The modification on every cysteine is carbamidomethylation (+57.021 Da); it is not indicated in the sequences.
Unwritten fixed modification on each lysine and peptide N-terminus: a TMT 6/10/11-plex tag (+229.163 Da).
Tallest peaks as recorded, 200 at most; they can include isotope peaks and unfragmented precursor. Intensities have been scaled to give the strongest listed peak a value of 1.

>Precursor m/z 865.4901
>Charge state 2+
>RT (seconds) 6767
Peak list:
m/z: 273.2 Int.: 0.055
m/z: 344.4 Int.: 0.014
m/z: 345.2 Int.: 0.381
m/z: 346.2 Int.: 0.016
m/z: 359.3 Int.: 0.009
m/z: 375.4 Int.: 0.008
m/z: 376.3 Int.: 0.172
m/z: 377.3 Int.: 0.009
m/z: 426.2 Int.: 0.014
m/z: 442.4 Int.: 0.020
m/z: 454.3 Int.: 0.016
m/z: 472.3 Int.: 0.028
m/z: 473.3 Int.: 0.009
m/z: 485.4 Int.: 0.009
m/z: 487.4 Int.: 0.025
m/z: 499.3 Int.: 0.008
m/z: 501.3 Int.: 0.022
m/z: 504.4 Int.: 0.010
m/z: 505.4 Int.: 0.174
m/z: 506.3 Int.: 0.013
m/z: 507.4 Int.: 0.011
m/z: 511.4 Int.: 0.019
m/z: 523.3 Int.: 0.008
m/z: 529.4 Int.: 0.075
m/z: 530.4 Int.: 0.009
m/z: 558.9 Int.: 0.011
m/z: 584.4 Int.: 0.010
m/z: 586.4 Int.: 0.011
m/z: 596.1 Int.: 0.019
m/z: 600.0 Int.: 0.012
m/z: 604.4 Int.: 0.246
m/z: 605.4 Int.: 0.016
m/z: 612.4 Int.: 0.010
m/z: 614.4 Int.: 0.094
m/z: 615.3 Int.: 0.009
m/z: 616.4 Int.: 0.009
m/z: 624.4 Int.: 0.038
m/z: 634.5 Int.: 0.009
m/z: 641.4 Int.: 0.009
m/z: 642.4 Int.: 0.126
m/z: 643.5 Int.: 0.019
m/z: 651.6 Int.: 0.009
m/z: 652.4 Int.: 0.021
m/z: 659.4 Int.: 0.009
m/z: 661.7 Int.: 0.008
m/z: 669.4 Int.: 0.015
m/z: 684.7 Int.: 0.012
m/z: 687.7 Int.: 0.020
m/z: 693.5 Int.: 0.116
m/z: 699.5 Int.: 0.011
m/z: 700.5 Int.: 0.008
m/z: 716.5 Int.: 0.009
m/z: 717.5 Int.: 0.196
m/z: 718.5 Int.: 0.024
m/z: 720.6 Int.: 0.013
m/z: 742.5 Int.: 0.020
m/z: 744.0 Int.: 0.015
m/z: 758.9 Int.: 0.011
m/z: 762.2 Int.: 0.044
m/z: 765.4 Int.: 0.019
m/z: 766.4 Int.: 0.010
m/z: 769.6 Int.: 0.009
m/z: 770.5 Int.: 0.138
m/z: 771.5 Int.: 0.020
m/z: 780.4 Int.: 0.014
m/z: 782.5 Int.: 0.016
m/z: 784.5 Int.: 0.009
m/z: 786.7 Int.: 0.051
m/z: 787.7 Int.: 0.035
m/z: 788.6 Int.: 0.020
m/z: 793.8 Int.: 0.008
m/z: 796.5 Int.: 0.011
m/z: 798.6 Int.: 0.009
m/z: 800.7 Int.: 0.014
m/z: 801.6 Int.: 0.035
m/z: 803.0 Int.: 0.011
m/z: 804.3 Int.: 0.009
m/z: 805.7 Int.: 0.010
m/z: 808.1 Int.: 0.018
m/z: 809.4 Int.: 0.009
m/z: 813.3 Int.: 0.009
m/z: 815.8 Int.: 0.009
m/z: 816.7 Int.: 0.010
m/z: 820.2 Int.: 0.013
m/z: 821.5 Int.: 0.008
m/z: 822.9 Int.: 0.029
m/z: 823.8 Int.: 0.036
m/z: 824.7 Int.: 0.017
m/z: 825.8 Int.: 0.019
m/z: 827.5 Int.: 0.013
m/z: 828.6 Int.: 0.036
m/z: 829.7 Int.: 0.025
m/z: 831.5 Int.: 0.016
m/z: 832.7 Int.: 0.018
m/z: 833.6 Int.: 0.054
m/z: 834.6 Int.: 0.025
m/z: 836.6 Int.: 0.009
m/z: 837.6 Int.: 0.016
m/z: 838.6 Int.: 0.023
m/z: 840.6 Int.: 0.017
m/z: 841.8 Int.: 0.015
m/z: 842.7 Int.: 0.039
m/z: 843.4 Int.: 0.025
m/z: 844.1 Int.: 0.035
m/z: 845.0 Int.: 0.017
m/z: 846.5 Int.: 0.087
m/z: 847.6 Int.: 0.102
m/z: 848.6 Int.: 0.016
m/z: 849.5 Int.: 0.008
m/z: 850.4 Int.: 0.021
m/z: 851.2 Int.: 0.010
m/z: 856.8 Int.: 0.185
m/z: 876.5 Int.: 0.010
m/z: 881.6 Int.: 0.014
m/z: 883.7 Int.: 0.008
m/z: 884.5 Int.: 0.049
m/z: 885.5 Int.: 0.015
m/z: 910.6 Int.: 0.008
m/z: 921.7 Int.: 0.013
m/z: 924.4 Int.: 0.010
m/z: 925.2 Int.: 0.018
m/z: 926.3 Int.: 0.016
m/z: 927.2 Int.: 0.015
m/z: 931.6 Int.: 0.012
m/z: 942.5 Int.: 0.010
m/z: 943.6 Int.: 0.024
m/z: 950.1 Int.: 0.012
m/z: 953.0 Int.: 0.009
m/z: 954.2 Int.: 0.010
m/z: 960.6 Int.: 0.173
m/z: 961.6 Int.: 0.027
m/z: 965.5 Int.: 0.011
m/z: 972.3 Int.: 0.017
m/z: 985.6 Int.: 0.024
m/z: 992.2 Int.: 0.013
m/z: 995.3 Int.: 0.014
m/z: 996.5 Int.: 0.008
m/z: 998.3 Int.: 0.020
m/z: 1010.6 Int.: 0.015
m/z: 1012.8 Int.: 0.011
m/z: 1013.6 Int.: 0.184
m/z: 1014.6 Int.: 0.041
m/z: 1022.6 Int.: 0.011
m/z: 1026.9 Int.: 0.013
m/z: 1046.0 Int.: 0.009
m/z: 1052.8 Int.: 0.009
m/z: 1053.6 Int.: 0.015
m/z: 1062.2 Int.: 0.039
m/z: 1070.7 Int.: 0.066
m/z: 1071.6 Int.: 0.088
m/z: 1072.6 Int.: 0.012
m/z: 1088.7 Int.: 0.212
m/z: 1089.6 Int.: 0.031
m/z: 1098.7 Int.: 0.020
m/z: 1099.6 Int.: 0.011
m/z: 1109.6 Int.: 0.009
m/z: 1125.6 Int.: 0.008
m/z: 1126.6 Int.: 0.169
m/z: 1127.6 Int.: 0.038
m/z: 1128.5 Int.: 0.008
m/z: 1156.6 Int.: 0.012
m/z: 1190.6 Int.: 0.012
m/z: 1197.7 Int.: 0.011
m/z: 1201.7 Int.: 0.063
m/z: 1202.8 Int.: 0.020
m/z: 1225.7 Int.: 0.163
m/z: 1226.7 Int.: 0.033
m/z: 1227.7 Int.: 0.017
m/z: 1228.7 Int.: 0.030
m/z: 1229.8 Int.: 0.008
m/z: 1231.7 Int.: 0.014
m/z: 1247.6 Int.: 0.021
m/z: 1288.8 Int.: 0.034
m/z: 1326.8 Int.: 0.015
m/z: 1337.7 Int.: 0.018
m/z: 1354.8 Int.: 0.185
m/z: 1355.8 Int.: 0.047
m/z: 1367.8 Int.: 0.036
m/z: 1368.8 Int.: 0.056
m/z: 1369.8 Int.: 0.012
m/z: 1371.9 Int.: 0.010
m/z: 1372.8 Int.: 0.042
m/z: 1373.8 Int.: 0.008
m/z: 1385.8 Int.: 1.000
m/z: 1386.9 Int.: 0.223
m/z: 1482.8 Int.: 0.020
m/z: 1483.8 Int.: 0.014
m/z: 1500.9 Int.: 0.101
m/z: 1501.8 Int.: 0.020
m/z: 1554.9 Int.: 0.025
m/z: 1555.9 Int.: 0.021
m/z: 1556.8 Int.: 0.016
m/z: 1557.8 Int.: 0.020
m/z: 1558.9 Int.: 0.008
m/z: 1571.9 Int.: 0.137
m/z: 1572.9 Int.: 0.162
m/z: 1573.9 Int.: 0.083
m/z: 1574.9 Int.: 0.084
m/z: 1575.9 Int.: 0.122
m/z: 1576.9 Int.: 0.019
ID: DPSIQNEIVEK
Chance of being right: 0.99
Modified residues: only the fixed ones
Error: -0.4 ppm
Share of listed intensity explained: 64%
Bonds covered: 10 of 10
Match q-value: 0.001
Stretches of unproven order: none
Peak labels: 345.2 b1, 376.3 y1, 377.3 y1 M+1, 487.4 y2-H2O, 501.3 a3, 505.4 y2, 506.3 y2 M+1, 529.4 b3, 530.4 b3 M+1, 604.4 y3, 605.4 y3 M+1, 614.4 a4, 624.4 b4-H2O, 642.4 b4, 643.5 b4 M+1, 693.5 y10++, 717.5 y4, 718.5 y4 M+1, 742.5 a5, 770.5 b5, 771.5 b5 M+1, 828.6 y5-H2O, 829.7 y5-H2O M+1, 846.5 y5, 856.8 parent-H2O++, 884.5 b6, 885.5 b6 M+1, 943.6 y6-NH3, 960.6 y6, 961.6 y6 M+1, 985.6 a7, 1013.6 b7, 1014.6 b7 M+1, 1070.7 y7-H2O, 1071.6 y7-NH3, 1072.6 y7-NH3 M+1, 1088.7 y7, 1089.6 y7 M+1, 1098.7 a8, 1126.6 b8, 1127.6 b8 M+1, 1201.7 y8, 1202.8 y8 M+1, 1225.7 b9, 1226.7 b9 M+1, 1288.8 y9, 1354.8 b10, 1355.8 b10 M+1, 1367.8 y10-H2O, 1368.8 y10-NH3, 1369.8 y10-NH3 M+1, 1385.8 y10, 1386.9 y10 M+1

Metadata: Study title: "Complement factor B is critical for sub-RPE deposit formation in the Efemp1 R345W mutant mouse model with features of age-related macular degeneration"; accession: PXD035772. The sample is from Mus musculus. Protease used: trypsin. Spectra were acquired by CID fragmentation; the instrument was Orbitrap Fusion Lumos. MS2 resolution: low (0.5 m/z tolerance).